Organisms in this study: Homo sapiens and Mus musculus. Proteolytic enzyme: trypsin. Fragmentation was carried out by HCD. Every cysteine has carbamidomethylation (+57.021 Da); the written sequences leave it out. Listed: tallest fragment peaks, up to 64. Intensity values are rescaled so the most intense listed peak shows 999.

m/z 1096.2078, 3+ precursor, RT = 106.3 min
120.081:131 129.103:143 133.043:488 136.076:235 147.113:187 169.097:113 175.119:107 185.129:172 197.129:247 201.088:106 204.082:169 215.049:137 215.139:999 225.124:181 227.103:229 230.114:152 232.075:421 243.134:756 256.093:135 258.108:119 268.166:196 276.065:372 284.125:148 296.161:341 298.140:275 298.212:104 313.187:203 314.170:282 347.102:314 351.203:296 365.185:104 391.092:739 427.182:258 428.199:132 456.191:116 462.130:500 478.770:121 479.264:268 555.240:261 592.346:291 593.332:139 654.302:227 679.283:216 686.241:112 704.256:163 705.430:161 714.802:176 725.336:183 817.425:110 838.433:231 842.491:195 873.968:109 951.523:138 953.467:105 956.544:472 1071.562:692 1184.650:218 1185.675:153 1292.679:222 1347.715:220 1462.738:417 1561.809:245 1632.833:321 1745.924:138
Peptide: ELACDDPEAEQVALLAVDYLN[Deamidated]NHLLQGFK [95%]; alternatively ELACDDPEAEQVALLAVDYLNN[Deamidated]HLLQGFK [5%]
Mods: deamidation on N21
Monoisotopic mass: 3285.5864 Da
Explained intensity: 78%
Cleavages seen: 17 of 28
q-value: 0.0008
From protein: Alpha-2-HS-glycoprotein (Ahsg, P29699)
Residues: 29-57
Order taken from the database: E1-L2, C4-D6, P7-L14, G27-F28
Ion assignments, assuming the first:
120.081 131 imm F
129.103 143 y1-H2O
133.043 488 imm C(cam)
136.076 235 imm Y
147.113 187 y1
169.097 113 ?
175.119 107 ?
185.129 172 int. LA
197.129 247 ?
201.088 106 int. EA
204.082 169 int. AC-CO
215.049 137 ?
215.139 999 a2
225.124 181 b2-H2O
227.103 229 int. PE
230.114 152 int. EQ-CO
232.075 421 int. AC
243.134 756 b2
256.093 135 ?
258.108 119 int. EQ
268.166 196 ?
276.065 372 int. CD
284.125 148 ?
296.161 341 b3-H2O
298.140 275 int. PEA
298.212 104 int. ALL
313.187 203 ?
314.170 282 b3
347.102 314 int. ACD
351.203 296 y3
365.185 104 ?
391.092 739 int. CDD
427.182 258 int. PEAE
428.199 132 ?
456.191 116 b4-H2O
462.130 500 int. ACDD
478.770 121 y8^2+
479.264 268 y4
555.240 261 int. PEAEQ
592.346 291 y5
593.332 139 ?
654.302 227 ?
679.283 216 ?
686.241 112 b6-H2O
704.256 163 b6
705.430 161 y6
714.802 176 ?
725.336 183 ?
817.425 110 ?
838.433 231 ?
842.491 195 y7
873.968 109 ?
951.523 138 ?
953.467 105 ?
956.544 472 y8
1071.562 692 y9
1184.650 218 y10
1185.675 153 ?
1292.679 222 ?
1347.715 220 y11
1462.738 417 y12
1561.809 245 y13
1632.833 321 y14
1745.924 138 y15